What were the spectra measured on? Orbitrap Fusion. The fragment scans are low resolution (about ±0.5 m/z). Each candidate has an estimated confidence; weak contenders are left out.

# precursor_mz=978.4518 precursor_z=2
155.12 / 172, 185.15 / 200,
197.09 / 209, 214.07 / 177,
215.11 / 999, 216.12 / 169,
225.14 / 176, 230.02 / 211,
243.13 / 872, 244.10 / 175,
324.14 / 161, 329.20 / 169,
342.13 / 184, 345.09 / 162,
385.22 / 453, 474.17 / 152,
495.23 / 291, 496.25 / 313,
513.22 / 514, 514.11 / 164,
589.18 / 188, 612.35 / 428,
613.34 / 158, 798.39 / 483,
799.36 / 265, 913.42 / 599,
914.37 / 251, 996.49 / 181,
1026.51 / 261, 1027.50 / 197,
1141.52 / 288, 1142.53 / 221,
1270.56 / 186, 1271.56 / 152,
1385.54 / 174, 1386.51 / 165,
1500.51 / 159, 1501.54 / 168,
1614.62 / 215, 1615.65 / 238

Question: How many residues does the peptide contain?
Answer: It contains 16 residues.

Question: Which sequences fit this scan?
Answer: ELVNDDEDIDWVQTEK(+8)
Confidence: 0.99
Other possibilities: none close

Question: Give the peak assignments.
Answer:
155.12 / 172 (y_1), 185.15 / 200 (?),
197.09 / 209 (?), 214.07 / 177 (?),
215.11 / 999 (a_2), 216.12 / 169 (?),
225.14 / 176 (b_2-H2O), 230.02 / 211 (?),
243.13 / 872 (b_2), 244.10 / 175 (?),
324.14 / 161 (b_3-H2O), 329.20 / 169 (?),
342.13 / 184 (b_3), 345.09 / 162 (?),
385.22 / 453 (y_3), 474.17 / 152 (?),
495.23 / 291 (y_4-H2O), 496.25 / 313 (y_4-NH3),
513.22 / 514 (y_4), 514.11 / 164 (y_4 M+1),
589.18 / 188 (?), 612.35 / 428 (y_5),
613.34 / 158 (y_5 M+1), 798.39 / 483 (y_6),
799.36 / 265 (y_6 M+1), 913.42 / 599 (y_7),
914.37 / 251 (y_7 M+1), 996.49 / 181 (?),
1026.51 / 261 (y_8), 1027.50 / 197 (y_8 M+1),
1141.52 / 288 (y_9), 1142.53 / 221 (y_9 M+1),
1270.56 / 186 (y_10), 1271.56 / 152 (y_10 M+1),
1385.54 / 174 (y_11), 1386.51 / 165 (y_11 M+1),
1500.51 / 159 (y_12), 1501.54 / 168 (y_12 M+1),
1614.62 / 215 (y_13), 1615.65 / 238 (y_13 M+1)